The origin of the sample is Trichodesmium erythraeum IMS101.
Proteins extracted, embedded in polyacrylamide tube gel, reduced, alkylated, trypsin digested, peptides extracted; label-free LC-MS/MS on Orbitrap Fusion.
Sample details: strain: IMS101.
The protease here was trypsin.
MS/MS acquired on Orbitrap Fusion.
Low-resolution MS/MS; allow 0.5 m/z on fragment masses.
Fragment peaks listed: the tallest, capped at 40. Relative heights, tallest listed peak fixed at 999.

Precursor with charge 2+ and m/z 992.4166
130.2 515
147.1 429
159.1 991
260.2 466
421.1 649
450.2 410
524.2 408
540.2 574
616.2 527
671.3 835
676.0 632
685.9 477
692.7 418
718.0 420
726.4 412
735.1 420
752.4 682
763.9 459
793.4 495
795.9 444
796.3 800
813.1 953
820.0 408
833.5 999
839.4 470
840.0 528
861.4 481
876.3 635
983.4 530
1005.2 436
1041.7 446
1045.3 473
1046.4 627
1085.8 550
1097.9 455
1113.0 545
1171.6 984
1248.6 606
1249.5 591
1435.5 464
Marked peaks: 147.1 y1, 159.1 immonium W, 260.2 y2, 421.1 b3, 616.2 y5, 983.4 precursor-18(2+), 1046.4 y8, 1248.6 y10, 1249.5 y10 isotope
Interpretation: M(ox)SWEGESDWDENEIIK
Probability: 90%
Alternative assignments: none close
Molecular formula: C85H122N20O33S | Theoretical neutral mass: 1982.8204 Da | Intensity explained: 24% | Cleavages seen: 6 of 15 | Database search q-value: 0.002 | Precursor neutral mass: 1982.819 Da